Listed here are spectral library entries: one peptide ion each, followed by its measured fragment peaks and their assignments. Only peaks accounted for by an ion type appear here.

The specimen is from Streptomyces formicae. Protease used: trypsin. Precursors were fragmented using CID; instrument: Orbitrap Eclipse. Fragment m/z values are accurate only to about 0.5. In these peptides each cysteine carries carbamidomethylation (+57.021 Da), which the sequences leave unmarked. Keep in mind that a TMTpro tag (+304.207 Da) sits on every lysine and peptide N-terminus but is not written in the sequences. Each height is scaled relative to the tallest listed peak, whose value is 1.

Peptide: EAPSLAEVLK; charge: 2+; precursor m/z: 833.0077
406.22(0.10) a1
434.23(0.54) b1
451.32(0.46) y1
477.28(0.07) a2
505.31(0.55) b2
564.38(0.44) y2
663.45(0.27) y3
689.30(0.05) b4
792.45(0.12) y4
793.34(0.04) y4 13C
802.47(0.26) b5
823.95(0.26) parent-H2O²⁺
863.64(0.27) y5
873.50(0.17) b6
976.56(0.07) y6
1002.55(0.34) b7
1003.54(0.07) b7 13C
1063.66(0.04) y7
1101.57(0.51) b8
1102.59(0.05) b8 13C
1142.67(0.04) y8-H2O
1160.74(1.00) y8
1161.68(0.17) y8 13C
1214.69(0.52) b9
1231.77(0.54) y9
1232.95(0.05) y9 13C
Certainty: 99%

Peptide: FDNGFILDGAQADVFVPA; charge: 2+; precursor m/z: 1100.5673
884.38(1.00) b14²⁺
998.45(0.17) b6
1226.69(0.10) b8
1354.68(0.16) b10
1355.67(0.07) b10 13C
1482.70(0.09) b11
1553.73(0.06) b12
1668.78(0.09) b13
1767.86(0.09) b14
1768.84(0.07) b14 13C
1914.87(0.13) b15
Certainty: 99%

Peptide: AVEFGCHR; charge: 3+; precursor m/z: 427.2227
175.12(0.05) y1
265.05(0.10) y4²⁺
312.19(0.06) y2
338.62(0.80) y5²⁺
376.25(0.29) b1 or b4²⁺
394.20(0.16) y6-H2O²⁺
403.15(0.08) y6²⁺
421.12(0.32) parent-H2O³⁺
472.19(0.13) y3
473.05(0.02) y3 13C
475.34(0.49) b2
476.33(0.09) b2 13C
529.24(0.48) y4
530.23(0.08) y4 13C
553.27(0.05) b7²⁺
604.36(1.00) b3
676.33(0.32) y5
677.31(0.07) y5 13C
751.51(0.04) b4
787.34(0.03) y6-H2O
805.33(0.05) y6
Certainty: 99%

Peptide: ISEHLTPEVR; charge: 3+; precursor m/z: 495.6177
175.10(0.06) y1
274.18(0.49) y2
386.21(1.00) b4²⁺ or y3-NH3
418.33(0.05) b1
426.20(0.08) y7²⁺
442.73(0.47) b5²⁺
484.31(0.22) b6-H2O²⁺
489.59(0.39) parent-H2O³⁺
500.31(0.15) y4
501.38(0.05) y4 13C
534.41(0.02) y9²⁺
597.32(0.12) b8-H2O²⁺
601.34(0.53) y5
602.31(0.12) y5 13C
606.35(0.53) a3 or b8²⁺
634.38(0.32) b3
635.40(0.06) b3 13C
655.85(0.02) b9²⁺
714.44(0.29) y6
715.27(0.03) y6 13C
771.44(0.08) b4
772.53(0.02) b4 13C
833.46(0.04) y7-H2O
985.54(0.03) b6
Certainty: 99%

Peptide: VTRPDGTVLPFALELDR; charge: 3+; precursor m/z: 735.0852
403.22(0.12) y3
404.29(0.13) b1
437.27(1.00) b5²⁺
480.77(0.10) y8²⁺
565.82(0.12) b8²⁺
622.83(0.33) b9²⁺
645.21(0.12) y5
665.84(0.16) y12²⁺
723.35(0.10) y13²⁺
780.41(0.22) b12²⁺
836.95(0.19) b13²⁺
901.47(0.44) b14²⁺
958.03(0.11) b15²⁺
960.53(0.45) y8
1013.50(0.13) b7-H2O
1015.49(0.83) b16²⁺
1243.66(0.10) b9
1330.72(0.55) y12
Certainty: 99%

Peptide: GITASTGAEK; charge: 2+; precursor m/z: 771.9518
362.16(0.13) b1
447.37(0.06) a2
451.27(0.25) y1
475.30(0.18) b2
576.33(0.15) b3
580.35(0.16) y2
647.37(0.22) b4
648.37(0.04) b4 13C
651.43(0.10) y3
708.51(0.20) y4
734.37(0.09) b5
763.39(1.00) parent-H2O²⁺
809.44(0.13) y5
817.56(0.06) b6-H2O
835.47(0.10) b6
892.55(0.10) b7
896.49(0.27) y6
963.42(0.12) b8
967.46(0.18) y7
1068.53(0.42) y8
1092.53(0.30) b9
1181.68(0.06) y9
Certainty: 99%